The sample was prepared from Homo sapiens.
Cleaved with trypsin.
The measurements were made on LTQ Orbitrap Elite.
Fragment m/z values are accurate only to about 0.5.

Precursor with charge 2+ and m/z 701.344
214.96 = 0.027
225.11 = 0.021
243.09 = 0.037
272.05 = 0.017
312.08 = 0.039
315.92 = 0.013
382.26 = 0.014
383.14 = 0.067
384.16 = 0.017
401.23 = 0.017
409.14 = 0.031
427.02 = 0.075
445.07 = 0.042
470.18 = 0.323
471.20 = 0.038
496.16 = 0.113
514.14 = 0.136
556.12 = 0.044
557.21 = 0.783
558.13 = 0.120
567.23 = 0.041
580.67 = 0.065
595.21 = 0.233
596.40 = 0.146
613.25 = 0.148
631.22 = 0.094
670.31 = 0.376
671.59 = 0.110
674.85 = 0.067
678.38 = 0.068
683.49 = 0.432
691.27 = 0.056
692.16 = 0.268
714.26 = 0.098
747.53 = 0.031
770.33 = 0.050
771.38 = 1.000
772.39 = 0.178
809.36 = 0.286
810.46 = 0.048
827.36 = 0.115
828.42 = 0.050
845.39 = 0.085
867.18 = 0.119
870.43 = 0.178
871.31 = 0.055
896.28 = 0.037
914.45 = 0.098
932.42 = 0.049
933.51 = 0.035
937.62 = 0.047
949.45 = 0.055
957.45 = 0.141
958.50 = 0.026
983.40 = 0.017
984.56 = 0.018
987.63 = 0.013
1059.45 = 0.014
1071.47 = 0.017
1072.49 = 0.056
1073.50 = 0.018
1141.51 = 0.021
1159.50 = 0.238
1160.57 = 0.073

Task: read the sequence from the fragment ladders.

The 2+ precursor ion, m/z 701.344, has neutral mass 1400.673 Da.

Beginning at water plus a proton (19.018), read the y ions from the C-terminus:
y? 383.14: +364.12 = a gap (residues unknown)
y? 470.18: +87.04 = S
y? 557.21: +87.03 = S
y? 670.31: +113.10 = L/I
y? 771.38: +101.07 = T
y? 870.43: +99.05 = V
y? 957.45: +87.02 = S
y? 1072.49: +115.04 = D
y? 1159.50: +87.01 = S
From the end of the y ladder to the whole peptide (MH+): 242.18 = a mass that would fit E + L/I, or K/Q + N

From a start of one proton (1.007), the b ions read from the N-terminal end:
b2 243.09: +242.08 = a mass that would fit E + L/I, or K/Q + N
b4 445.07: +201.98 = a mass that would fit A + M, or D + S, or T + T
b? 631.22: +186.15 = a mass that would fit W, or A + D, or E + G, or S + V
b? 845.39: +214.17 = a mass that would fit D + V, or L/I + T
b? 932.42: +87.03 = S

So far the sequence reads <gap 242.08>SDSVTLSS<gap 364.12>, with masses in place of the unread parts. Read L as L or I.

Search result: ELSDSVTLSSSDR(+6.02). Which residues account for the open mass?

EL weighs 242.127, for the gap of 242.08.
SDR(+6.02) weighs 364.180, for the gap of 364.12.
Peptide mass: 1400.673 Da (calculated).

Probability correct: 99%
Assigned peaks:
225.11: b(2)-H2O
243.09: b(2)
312.08: b(3)-H2O
383.14: y(3)
384.16: y(3) isotope
445.07: b(4)
470.18: y(4)
471.20: y(4) isotope
514.14: b(5)-H2O
557.21: y(5)
558.13: y(5) isotope
613.25: b(6)-H2O
631.22: b(6)
670.31: y(6)
692.16: precursor-H2O 2+
714.26: b(7)-H2O
771.38: y(7)
772.39: y(7) isotope
827.36: b(8)-H2O
828.42: b(8)-H2O isotope
845.39: b(8)
870.43: y(8)
871.31: y(8) isotope
914.45: b(9)-H2O
932.42: b(9)
933.51: b(9) isotope
957.45: y(9)
958.50: y(9) isotope
1072.49: y(10)
1073.50: y(10) isotope
1141.51: y(11)-H2O
1159.50: y(11)
1160.57: y(11) isotope